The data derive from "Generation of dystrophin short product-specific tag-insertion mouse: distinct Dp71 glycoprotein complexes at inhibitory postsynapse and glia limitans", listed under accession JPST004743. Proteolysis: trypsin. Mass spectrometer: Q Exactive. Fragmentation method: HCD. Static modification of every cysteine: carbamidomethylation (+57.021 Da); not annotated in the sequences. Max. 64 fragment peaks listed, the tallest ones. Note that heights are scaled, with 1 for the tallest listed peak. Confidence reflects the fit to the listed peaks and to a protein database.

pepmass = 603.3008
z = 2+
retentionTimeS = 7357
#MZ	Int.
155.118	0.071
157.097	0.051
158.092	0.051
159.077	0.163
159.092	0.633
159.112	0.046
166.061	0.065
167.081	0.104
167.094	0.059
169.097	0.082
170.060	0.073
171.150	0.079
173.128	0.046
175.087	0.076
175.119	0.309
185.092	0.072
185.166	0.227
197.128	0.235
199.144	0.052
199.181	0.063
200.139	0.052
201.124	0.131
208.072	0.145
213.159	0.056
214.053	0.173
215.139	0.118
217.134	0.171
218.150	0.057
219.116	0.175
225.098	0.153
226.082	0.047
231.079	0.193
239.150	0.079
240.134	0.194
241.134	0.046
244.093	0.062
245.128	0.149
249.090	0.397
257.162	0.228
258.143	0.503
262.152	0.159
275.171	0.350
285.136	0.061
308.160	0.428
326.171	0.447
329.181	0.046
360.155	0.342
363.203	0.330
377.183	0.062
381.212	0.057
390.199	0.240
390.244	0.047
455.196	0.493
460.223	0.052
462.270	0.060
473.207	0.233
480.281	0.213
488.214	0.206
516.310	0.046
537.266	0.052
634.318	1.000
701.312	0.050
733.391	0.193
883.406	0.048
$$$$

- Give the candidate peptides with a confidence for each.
  (pyro)-QITM(ox)VPFDQK (almost certain, 99%)

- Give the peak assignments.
  634.318 [y5]; 258.143 [y2-NH3]; 455.196 [b4-H2O]; 326.171 [b3]; 308.160 [b3-H2O]; 275.171 [y2]; 360.155 [int PFD]; 390.199 [y3]; 197.128 [a2]; 473.207 [b4]; 257.162 [y2-H2O]; 488.214 [int PFDQ]; 733.391 [y6]; 537.266 [y4]

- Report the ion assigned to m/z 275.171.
  mz=275.171; ion=y2; description=the last 2 residues (QK), charge 1+

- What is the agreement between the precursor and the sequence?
  Taking 603.2972 as the calculated m/z, the error equals +6.0 ppm.

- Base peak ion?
  What appears at m/z 634.318 is y5, namely the last 5 residues (PFDQK), charge 1+.

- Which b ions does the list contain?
  b3 and b4.